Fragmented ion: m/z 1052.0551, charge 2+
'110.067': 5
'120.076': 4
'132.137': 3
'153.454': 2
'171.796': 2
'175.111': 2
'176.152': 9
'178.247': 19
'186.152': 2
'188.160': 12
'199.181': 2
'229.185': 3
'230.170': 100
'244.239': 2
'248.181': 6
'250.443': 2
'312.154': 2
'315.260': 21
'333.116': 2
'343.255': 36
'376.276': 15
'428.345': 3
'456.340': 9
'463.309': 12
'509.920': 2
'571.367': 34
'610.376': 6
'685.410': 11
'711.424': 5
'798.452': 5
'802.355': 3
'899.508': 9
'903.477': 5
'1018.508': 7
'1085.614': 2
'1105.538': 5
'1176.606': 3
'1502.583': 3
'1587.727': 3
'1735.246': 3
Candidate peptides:
1. [+229.1629]-LLDNW[+31.9898]DSVTSTFSK[+229.1629] (confidence 0.90)
Formula: C88[13C]8H149N19[15N]2O31; Precursor mass error: +0.9 ppm; Protein: Apolipoprotein A-I (APOA1, P02647); Position in protein: 70-83; Taxon: Homo sapiens; Precursor neutral mass: 2102.096 Da; Residues the ladder does not order: none
Peak assignments:
'110.067': 5 = ?
'120.076': 4 = ?
'132.137': 3 = ?
'153.454': 2 = ?
'171.796': 2 = ?
'175.111': 2 = ?
'176.152': 9 = ?
'178.247': 19 = ?
'186.152': 2 = ?
'188.160': 12 = ?
'199.181': 2 = ?
'229.185': 3 = ?
'230.170': 100 = intact tag
'244.239': 2 = ?
'248.181': 6 = ?
'250.443': 2 = ?
'312.154': 2 = ?
'315.260': 21 = a1
'333.116': 2 = ?
'343.255': 36 = b1
'376.276': 15 = y1
'428.345': 3 = a2
'456.340': 9 = b2
'463.309': 12 = y2
'509.920': 2 = ?
'571.367': 34 = b3
'610.376': 6 = y3
'685.410': 11 = b4
'711.424': 5 = y4
'798.452': 5 = y5
'802.355': 3 = ?
'899.508': 9 = y6
'903.477': 5 = b5
'1018.508': 7 = b6
'1085.614': 2 = y8
'1105.538': 5 = b7
'1176.606': 3 = ?
'1502.583': 3 = ?
'1587.727': 3 = ?
'1735.246': 3 = ?

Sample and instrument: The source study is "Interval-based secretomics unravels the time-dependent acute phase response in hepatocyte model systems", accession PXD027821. Taxonomy: Homo sapiens. Sample details: material: secretome (cell culture supernatant). Peptides were produced with trypsin as the protease. Measurements were performed with Q Exactive as the instrument.